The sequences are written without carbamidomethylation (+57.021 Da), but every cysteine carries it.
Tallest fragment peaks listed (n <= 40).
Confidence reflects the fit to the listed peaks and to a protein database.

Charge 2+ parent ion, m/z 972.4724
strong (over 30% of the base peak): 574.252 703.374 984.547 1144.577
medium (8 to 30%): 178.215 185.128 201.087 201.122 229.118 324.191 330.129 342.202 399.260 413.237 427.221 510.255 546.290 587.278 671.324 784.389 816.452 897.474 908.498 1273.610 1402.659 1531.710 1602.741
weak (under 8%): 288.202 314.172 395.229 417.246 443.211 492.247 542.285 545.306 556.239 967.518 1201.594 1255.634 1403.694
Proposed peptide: EVLAEEECPALGTQERL
How sure: 99%
Mods: only the fixed ones
Precursor mass error: -0.2 ppm
Explained intensity: 72%
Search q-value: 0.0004
Specificity: one end was not made by the enzyme
Annotated peaks:
ion	m/z
int. LA	185.128
int. AE	201.087
a2	201.122
b2	229.118
y2	288.202
int. LAE	314.172
b3-H2O	324.191
int. AEE	330.129
b3	342.202
b4-H2O	395.229
b4	413.237
y3	417.246
int. LAEE	443.211
b5	542.285
y4	545.306
b6	671.324
y6	703.374
y7	816.452
y9-NH3	967.518
y9	984.547
y10	1144.577
y11	1273.610
y12	1402.659
y13	1531.710
y14	1602.741

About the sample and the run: Experimental condition: run type: standard; material: synthetic tryptic peptide pool. Note that the data were acquired on Orbitrap Fusion ETD with HCD fragmentation. Origin: chemical peptide synthesis.